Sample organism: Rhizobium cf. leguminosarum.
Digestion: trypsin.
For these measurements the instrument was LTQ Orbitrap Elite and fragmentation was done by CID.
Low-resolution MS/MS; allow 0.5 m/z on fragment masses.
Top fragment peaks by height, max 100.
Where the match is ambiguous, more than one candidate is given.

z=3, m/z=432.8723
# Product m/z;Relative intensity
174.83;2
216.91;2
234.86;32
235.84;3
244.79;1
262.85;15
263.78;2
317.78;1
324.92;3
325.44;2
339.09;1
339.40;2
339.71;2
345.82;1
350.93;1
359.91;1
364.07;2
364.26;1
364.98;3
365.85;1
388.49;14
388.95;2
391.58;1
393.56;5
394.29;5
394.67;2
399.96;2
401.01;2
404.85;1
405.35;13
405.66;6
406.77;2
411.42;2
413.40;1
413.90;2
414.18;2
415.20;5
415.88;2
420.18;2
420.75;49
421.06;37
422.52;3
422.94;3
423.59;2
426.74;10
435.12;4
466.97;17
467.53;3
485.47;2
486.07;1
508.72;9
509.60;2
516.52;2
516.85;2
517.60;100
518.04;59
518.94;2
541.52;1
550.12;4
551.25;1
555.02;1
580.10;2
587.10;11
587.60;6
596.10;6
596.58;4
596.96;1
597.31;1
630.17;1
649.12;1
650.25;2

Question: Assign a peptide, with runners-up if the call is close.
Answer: DFTM[+15.9949]HVDFLR
Match confidence: very strong, 99%

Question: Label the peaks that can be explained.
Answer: 234.86 [a2] | 262.85 [b2 or y6+++] | 364.07 [b3] | 388.49 [y9-H2O+++] | 393.56 [y6++] | 426.74 [p-H2O+++] | 435.12 [y3] | 466.97 [y7++] | 508.72 [y8-H2O++] | 517.60 [y8++] | 550.12 [y4] | 551.25 [y4 isotope]

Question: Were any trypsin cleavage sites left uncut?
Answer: There are none.